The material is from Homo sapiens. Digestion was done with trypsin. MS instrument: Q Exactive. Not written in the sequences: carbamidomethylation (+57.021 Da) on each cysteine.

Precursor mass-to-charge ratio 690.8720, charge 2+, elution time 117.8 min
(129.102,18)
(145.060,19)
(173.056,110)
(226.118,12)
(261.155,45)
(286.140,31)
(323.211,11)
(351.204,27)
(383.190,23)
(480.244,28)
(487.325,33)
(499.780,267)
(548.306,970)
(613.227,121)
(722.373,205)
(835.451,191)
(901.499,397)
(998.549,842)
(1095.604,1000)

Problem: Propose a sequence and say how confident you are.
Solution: [Carbamyl]-ELPPGVEELLNK (90%)

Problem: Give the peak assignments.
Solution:
y2: 261.155
y4: 487.325
y8: 901.499
y9: 998.549
y9++: 499.780
y10: 1095.604
y10++: 548.306
b1: 173.056
b2: 286.140
b3: 383.190
b4: 480.244
y1-H2O: 129.102
a1: 145.060
int(PPGV): 351.204

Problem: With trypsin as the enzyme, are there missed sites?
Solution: The peptide contains none.

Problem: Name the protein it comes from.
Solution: Major vault protein (MVP, Q14764), residues 418 to 429.

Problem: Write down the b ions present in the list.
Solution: b1, b2, b3 and b4.

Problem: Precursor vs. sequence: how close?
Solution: The error is -0.1 ppm relative to the theoretical m/z of 690.8721.